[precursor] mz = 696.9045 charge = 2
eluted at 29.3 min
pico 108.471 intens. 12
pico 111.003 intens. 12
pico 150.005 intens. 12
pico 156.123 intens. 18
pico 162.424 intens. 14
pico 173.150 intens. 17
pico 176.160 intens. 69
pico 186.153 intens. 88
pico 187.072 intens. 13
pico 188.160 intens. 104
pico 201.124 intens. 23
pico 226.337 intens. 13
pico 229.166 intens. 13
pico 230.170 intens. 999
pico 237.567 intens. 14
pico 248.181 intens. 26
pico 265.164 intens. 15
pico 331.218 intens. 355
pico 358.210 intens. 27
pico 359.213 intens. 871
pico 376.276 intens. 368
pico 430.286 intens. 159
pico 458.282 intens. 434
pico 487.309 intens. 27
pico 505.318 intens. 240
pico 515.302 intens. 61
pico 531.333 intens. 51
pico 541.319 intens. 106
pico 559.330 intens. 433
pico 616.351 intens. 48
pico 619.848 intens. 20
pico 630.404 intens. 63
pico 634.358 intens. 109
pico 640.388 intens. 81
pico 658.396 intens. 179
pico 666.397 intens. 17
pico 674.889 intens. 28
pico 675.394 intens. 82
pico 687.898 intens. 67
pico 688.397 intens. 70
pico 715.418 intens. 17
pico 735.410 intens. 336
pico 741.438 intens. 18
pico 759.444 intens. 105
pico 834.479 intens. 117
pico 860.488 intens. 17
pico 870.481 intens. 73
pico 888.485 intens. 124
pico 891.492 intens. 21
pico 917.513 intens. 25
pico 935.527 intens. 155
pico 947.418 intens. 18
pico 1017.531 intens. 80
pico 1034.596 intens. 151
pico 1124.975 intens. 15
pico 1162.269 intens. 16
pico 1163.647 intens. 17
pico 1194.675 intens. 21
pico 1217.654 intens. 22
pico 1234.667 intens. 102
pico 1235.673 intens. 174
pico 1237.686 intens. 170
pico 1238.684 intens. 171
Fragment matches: y(1) +K(tmt) at 376.276; y(2) +E at 505.318; y(3) +E at 634.358; y(4) +T at 735.410; y(5) +V at 834.479; y(6) +T at 935.527; y(7) +V at 1034.596; b(1) +(tmt)-E at 359.213; b(2) +V at 458.282; b(3) +T at 559.330; b(4) +V at 658.396; b(5) +T at 759.444; b(6) +E at 888.485; b(7) +E at 1017.531; y(2)-H2O at 487.309; y(3)-H2O at 616.351; y(6)-H2O at 917.513; b(3)-H2O at 541.319; b(4)-H2O at 640.388; b(5)-H2O at 741.438; b(6)-H2O at 870.481; a(1) at 331.218; a(2) at 430.286; a(3) at 531.333; a(4) at 630.404; a(6) at 860.488; precursor-H2O^2 at 687.898; precursor-NH3^2 at 688.397; int. VT at 201.124; cleaved tag at 230.170
Proposed sequence: (tmt)-EVTVTEEK(tmt) - 99%
Modified residues: a TMT 6/10/11-plex tag on the N-terminus and a TMT 6/10/11-plex tag on K8 | Formula: C55[13C]8H107N11[15N]2O21 | Share of listed intensity explained: 80% | Bond coverage: 7 of 7 | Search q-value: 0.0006

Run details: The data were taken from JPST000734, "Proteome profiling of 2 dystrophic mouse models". The analysed material came from Mus musculus. Protease used: trypsin. The peptide ions were fragmented by HCD; the mass spectrometer was Q Exactive.